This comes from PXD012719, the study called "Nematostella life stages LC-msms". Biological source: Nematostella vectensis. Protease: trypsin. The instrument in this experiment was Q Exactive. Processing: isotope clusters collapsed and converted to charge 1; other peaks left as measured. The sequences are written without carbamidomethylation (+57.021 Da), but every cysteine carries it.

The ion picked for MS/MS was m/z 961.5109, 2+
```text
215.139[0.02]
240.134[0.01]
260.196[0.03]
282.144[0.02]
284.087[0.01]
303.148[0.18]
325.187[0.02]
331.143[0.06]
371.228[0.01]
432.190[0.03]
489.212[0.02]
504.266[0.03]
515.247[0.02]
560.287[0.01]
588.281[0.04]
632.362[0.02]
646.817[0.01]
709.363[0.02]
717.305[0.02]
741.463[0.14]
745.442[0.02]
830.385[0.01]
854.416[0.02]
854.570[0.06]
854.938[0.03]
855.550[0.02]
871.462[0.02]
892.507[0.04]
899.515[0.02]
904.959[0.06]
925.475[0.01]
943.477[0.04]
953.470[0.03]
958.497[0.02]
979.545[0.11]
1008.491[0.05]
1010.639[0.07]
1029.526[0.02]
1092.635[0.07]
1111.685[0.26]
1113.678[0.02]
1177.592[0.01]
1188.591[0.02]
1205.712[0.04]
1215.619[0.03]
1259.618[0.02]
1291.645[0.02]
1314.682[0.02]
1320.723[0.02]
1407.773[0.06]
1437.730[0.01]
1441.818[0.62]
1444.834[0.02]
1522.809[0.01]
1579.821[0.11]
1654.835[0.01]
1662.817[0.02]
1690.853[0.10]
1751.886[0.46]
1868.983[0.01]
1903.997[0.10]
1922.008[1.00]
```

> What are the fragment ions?
y2 at 260.196 | y4 at 504.266 | y5 at 632.362 | y6 at 745.442 | y7 at 892.507 | y8 at 979.545 | y9 at 1092.635 | y10 at 1205.712 | y11 at 1320.723 | y12 at 1407.773 | y13 at 1522.809 | y14 at 1579.821 | y16++ at 904.959 | b2 at 215.139 | b5 at 515.247 | b7 at 717.305 | b8 at 830.385 | b9 at 943.477 | b11 at 1177.592 | b15 at 1662.817 | y3-H2O at 371.228 | y15-NH3 at 1690.853 | b3-H2O at 325.187 | b9-H2O at 925.475 | prec at 1922.008

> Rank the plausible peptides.
LTQGDSDLLSFLKDEIK, near certain, 99%